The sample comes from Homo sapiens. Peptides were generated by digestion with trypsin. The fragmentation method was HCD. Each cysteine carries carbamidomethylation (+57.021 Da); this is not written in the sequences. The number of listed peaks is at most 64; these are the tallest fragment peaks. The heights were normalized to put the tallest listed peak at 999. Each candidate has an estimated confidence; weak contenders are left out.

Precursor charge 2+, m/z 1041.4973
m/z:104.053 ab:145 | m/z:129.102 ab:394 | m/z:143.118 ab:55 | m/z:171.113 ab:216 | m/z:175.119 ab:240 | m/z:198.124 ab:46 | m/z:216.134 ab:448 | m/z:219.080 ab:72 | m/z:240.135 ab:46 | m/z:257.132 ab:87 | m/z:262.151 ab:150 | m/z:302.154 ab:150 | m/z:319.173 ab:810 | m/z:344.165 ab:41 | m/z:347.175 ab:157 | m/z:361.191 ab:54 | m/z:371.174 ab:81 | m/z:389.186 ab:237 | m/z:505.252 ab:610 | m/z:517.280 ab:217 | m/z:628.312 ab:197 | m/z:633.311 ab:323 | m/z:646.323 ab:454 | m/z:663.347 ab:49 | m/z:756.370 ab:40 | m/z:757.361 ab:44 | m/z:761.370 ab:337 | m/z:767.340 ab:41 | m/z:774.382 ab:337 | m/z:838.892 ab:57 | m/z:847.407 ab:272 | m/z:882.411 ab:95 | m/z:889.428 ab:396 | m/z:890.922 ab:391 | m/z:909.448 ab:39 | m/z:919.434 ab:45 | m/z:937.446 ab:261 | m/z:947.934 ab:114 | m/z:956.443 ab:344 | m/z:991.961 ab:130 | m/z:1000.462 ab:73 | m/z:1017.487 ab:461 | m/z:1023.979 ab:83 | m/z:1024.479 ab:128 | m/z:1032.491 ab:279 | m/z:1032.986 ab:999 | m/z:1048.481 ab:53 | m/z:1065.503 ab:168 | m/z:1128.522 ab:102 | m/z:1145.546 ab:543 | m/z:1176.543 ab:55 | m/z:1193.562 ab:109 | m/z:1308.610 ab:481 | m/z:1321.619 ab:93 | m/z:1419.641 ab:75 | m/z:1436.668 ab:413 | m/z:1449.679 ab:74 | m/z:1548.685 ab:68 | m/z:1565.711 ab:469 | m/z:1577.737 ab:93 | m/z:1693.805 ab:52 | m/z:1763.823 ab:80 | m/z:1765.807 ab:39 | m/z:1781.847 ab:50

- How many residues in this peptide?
  17 amino acid residues.

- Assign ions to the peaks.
  175.12 y1 +R; 262.15 y2 +S; 319.17 y3 +G; 505.25 y4 +W; 633.31 y5 +Q; 761.37 y6 +Q; 889.43 y7 +Q; 1017.49 y8 +Q; 1145.55 y9 +Q; 1308.61 y10 +Y; 1436.67 y11 +Q; 1565.71 y12 +E; 1693.81 y13 +K; 847.41 y13^2; 890.92 y14^2 +S; 956.44 y15^2 +M; 991.96 y16^2 +A; 171.11 b2 +VA; 302.15 b3 +M; 389.19 b4 +S; 517.28 b5 +K; 646.32 b6 +E; 774.38 b7 +Q; 937.45 b8 +Y; 1065.50 b9 +Q; 1193.56 b10 +Q; 1321.62 b11 +Q; 1449.68 b12 +Q; 1577.74 b13 +Q; 1763.82 b14 +W; 882.41 b14^2; 1000.46 y8-NH3; 1128.52 y9-NH3; 1419.64 y11-NH3; 1548.69 y12-NH3; 838.89 y13-NH3^2; 947.93 y15-NH3^2; 371.17 b4-H2O; 628.31 b6-H2O; 756.37 b7-H2O; 757.36 b7-NH3; 919.43 b8-H2O; 1048.48 b9-NH3; 1176.54 b10-NH3; 143.12 a2; 361.19 a4; 909.45 a8; 1032.49 p-H2O^2; 1032.99 p-NH3^2; 198.12 internal SK-H2O; 216.13 internal SK; 219.08 internal MS; 347.18 internal MSK; 104.05 Imm-M

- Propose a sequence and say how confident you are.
  VAMSKEQYQQQQQWGSR (99%)

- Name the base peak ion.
  Ion p-NH3^2 is the peak at m/z 1032.986: the whole peptide after loss of ammonia.

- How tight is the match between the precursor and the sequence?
  Theory gives m/z 1041.4947; the error is then +2.5 ppm.